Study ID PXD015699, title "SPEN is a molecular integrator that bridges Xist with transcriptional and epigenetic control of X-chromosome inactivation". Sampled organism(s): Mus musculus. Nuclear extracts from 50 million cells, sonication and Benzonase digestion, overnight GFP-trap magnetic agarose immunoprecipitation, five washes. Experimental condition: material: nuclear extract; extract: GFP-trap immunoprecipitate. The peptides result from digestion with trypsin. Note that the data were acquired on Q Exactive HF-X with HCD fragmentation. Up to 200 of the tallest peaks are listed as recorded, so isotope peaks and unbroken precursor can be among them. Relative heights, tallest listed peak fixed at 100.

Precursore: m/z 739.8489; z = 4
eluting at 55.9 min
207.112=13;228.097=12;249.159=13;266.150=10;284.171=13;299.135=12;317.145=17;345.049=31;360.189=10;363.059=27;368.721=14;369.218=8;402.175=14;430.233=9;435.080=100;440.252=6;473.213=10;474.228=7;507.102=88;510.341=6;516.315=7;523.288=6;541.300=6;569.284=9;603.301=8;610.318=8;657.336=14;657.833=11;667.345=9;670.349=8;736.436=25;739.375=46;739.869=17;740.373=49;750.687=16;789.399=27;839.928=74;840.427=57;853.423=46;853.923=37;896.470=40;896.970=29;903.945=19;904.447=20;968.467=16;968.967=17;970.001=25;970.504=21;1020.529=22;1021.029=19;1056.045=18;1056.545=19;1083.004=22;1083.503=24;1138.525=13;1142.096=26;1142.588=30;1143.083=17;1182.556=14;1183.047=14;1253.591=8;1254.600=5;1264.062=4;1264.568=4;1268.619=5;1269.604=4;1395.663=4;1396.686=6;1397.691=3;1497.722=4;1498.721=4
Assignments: 667.35 [y5]; 1268.62 [y10]; 1396.69 [y11]; 1497.72 [y12]; 903.95 [y15 2+]; 1083.00 [y18 2+]; 1182.56 [y20 2+]; 1264.06 [y21 2+]; 317.15 [b3]; 430.23 [b4]; 1138.53 [y9-NH3]; 569.28 [y9-H2O 2+]; 299.14 [b3-H2O]; 904.45 [y15 2+ isotope]; 1083.50 [y18 2+ isotope]; 1183.05 [y20 2+ isotope]; 1264.57 [y21 2+ isotope]; 1397.69 [y11 isotope]; 1498.72 [y12 isotope]
Peptide: TSQIYAQDENATHTQLYTSHFELMK
Match confidence: very likely
Chemical formula: C129H194N34O44S | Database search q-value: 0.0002 | Protein match: E1A-binding protein p400 (Ep400, Q8CHI8) | Protein positions: 2361-2385 | Taxon: Mus musculus | Observed mass: 2955.366 Da | Stretches of unproven order: T1-Q3, A6-Q7, D8-N10, A11-H13, L16-H20, F21-K25